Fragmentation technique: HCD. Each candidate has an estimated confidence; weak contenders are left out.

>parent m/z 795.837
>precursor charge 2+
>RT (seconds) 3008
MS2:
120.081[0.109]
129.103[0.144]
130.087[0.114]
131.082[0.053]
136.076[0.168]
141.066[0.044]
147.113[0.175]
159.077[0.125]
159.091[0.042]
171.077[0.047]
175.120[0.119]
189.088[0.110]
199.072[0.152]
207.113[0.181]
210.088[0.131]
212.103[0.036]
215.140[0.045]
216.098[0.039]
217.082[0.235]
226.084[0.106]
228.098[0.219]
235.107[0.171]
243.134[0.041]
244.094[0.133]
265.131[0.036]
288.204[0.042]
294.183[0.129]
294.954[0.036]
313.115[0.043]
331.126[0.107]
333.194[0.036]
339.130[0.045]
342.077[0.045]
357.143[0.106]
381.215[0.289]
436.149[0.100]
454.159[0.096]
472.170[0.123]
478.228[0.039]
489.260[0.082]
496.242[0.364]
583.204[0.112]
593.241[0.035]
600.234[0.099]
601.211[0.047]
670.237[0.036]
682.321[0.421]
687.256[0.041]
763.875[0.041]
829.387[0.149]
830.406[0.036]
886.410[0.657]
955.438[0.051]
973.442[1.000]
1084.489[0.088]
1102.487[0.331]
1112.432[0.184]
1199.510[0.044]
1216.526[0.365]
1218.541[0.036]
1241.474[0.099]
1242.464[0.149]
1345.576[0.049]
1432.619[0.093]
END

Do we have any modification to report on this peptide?
No, there is none to report.

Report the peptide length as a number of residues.
Number of residues: 14.

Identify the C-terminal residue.
The residue is lysine (K).

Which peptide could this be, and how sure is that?
  GTSENESGFWDSFK	near certain, 99%

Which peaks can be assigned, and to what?
120.08 immonium F | 129.10 y(1)-H2O | 130.09 y(1)-NH3 | 131.08 a(2) | 141.07 b(2)-H2O | 147.11 y(1) | 159.08 b(2) | 159.09 immonium W | 171.08 internal-TS-H2O | 189.09 internal-TS | 199.07 internal-SE-H2O | 207.11 internal-SF-CO | 216.10 internal-EN-CO | 217.08 internal-SE | 226.08 internal-EN-H2O | 228.10 b(3)-H2O | 235.11 internal-SF | 244.09 internal-EN | 294.18 y(2) | 313.12 internal-SEN-H2O | 331.13 internal-SEN | 357.14 b(4)-H2O | 381.22 y(3) | 472.17 b(5)-NH3 | 478.23 y(4)-H2O | 496.24 y(4) | 600.23 b(6)-H2O | 601.21 b(6)-NH3 | 682.32 y(5) | 687.26 b(7)-H2O | 829.39 y(6) | 886.41 y(7) | 955.44 y(8)-H2O | 973.44 y(8) | 1084.49 y(9)-H2O | 1102.49 y(9) | 1199.51 y(10)-NH3 | 1216.53 y(10) | 1345.58 y(11) | 1432.62 y(12)

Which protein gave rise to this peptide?
UDP-glucose:glycoprotein glucosyltransferase 1 (UGGT1, Q9NYU2), residues 1224 to 1237.

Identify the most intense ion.
The signal at m/z 973.442 corresponds to y(8), namely the last 8 residues (SGFWDSFK), charge 1+.

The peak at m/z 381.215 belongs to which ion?
The peak at m/z 381.215 belongs to y(3), i.e. the last 3 residues (SFK), charge 1+.